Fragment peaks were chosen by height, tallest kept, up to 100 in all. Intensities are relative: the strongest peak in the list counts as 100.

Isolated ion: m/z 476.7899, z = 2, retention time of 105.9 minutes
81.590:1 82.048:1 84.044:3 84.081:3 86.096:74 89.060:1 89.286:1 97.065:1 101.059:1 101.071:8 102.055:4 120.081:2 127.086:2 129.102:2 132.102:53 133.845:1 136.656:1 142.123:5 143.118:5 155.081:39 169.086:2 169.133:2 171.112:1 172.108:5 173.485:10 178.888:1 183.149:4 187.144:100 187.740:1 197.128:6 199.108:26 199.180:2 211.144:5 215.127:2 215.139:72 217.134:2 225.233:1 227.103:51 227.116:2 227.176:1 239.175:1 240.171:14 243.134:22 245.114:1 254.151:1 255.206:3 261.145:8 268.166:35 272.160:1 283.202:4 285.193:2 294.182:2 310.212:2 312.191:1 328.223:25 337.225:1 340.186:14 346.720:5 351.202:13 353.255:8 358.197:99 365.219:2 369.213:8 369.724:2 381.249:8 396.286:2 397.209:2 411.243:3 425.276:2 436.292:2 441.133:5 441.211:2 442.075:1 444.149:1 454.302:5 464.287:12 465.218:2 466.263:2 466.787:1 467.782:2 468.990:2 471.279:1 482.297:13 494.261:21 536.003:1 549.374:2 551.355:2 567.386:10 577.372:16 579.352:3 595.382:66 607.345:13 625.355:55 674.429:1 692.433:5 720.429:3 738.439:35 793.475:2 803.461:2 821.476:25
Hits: {"TILPGLPEL": "99%"}
Mods: none
Elemental formula: C45H77N9O13
Monoisotopic mass: 951.5641 Da
Mass error: +1.2 ppm
Backbone bonds with an ion: 7 of 8
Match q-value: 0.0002
Marked peaks: imm E-H2O = 84.044, imm L/I = 86.096, imm E = 102.055, PG-CO internal = 127.086, y1 = 132.102, GL-CO internal = 143.118, PG internal = 155.081, GL internal = 171.112, LP-CO internal = 183.149, a2 = 187.144, b2-H2O = 197.128, PE-CO internal = 199.108, IL-CO internal = 199.180, LP internal = 211.144, b2 = 215.139, PE internal = 227.103, IL internal = 227.176, y2-H2O = 243.134, y2 = 261.145, LPG internal = 268.166, b3-H2O = 310.212, b3 = 328.223, y3-H2O = 340.186, y3 = 358.197, PGLP internal = 365.219, ILPG internal = 381.249, GLPE internal = 397.209, b4 = 425.276, a5 = 454.302, b5-H2O = 464.287, precursor-H2O²⁺ = 467.782, y4 = 471.279, b5 = 482.297, PGLPE internal = 494.261, a6 = 567.386, b6-H2O = 577.372, b6 = 595.382, y6-H2O = 607.345, y6 = 625.355, b7-H2O = 674.429, b7 = 692.433, y7-H2O = 720.429, y7 = 738.439, b8-H2O = 803.461, b8 = 821.476

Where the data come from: The origin of the sample is Homo sapiens. Enzyme field: none; sample not digested. Setup: Orbitrap Fusion, HCD.